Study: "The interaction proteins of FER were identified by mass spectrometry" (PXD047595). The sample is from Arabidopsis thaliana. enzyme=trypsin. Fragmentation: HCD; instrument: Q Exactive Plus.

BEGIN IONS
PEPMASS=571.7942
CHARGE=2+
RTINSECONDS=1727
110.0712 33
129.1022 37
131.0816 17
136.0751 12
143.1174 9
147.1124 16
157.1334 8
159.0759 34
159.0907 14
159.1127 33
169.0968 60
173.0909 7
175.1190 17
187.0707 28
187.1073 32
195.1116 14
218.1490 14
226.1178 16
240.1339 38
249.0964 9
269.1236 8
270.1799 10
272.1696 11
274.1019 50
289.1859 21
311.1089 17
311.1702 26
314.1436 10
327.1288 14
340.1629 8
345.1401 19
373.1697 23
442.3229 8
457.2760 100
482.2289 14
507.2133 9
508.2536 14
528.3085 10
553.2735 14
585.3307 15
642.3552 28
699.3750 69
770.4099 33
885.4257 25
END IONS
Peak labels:
| m/z | ion |
|---|---|
| 457.2760 | y5 |
| 699.3750 | y9 |
| 169.0968 | b2-18 |
| 274.1019 | int SAD |
| 240.1339 | b3-18 |
| 129.1022 | y1-18 |
| 159.0759 | int SA |
| 770.4099 | y10 |
| 159.1127 | a2 |
| 187.1073 | b2 |
| 187.0707 | int AD |
| 642.3552 | y8 |
| 311.1702 | int APAA |
| 885.4257 | y11 |
| 373.1697 | b4 |
| 289.1859 | y3 |
| 345.1401 | int SADA |
| 131.0816 | int SA-28 |
| 226.1178 | int GAP |
| 147.1124 | y1 |
| 585.3307 | y7 |
| 218.1490 | y2 |
| 528.3085 | y6 |
Best hit: VSADAGGGAPAAAK [0.99]
Matched intensity: 74%
Backbone bonds with an ion: 11 of 13
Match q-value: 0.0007
Observed mass: 1141.574 Da
Peptide ends: one end was not made by the enzyme
Order taken from the database: V1-S2, P10-A11